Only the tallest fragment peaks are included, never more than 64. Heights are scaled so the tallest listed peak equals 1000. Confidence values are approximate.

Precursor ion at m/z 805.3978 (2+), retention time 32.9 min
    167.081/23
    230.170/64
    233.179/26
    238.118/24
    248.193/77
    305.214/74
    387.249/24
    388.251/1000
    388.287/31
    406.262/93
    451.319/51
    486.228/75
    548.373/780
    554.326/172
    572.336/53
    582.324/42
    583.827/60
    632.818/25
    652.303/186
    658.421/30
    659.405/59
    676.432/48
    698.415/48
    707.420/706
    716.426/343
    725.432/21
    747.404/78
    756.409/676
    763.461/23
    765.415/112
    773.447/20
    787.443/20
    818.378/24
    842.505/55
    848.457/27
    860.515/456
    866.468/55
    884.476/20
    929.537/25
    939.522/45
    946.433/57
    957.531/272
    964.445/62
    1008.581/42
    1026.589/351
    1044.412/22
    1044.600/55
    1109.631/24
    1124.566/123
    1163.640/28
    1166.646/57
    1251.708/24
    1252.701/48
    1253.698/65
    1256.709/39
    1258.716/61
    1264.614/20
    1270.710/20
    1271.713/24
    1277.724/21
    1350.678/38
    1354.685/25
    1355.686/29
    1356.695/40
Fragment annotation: y1 (451.319); y2 (548.373); y3 (676.432); y4 (763.461); y5 (860.515); y7 (1124.566); b1 (486.228); y3-H2O (658.421); y3-NH3 (659.405); y5-H2O (842.505); y6-H3PO4 (929.537); y7-H3PO4 (1026.589); b3-H3PO4 (652.303); b6-H3PO4 (964.445); b6-H2O (1044.412); precursor-H3PO4++ (756.409); cleaved tag (305.214)
Best candidate: [+304.2071]-T[+79.9663]PS[+79.9663]PSQPK[+304.2071] [near certain, 99%]
Formula: C52[13C]14H112N12[15N]4O25P2; Calculated monoisotopic mass: 1608.7811 Da; Mass error: -0.0 ppm; Explained intensity: 42%; Cleavages seen: 6 of 7; Source protein: Sister chromatid cohesion protein PDS5 homolog B (PDS5B, Q9NTI5); Position in protein: 1381-1388; Organism: Homo sapiens; Order taken from the database: P2-S3

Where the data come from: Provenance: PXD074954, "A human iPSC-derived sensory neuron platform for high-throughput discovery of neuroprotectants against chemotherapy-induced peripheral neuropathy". The specimen is from Homo sapiens. Sample conditions: run type: fraction series; extract: Fe-NTA phosphopeptide enrichment; fraction: 9. Proteolysis was carried out with trypsin. Precursors were fragmented using HCD; instrument: Orbitrap Ascend.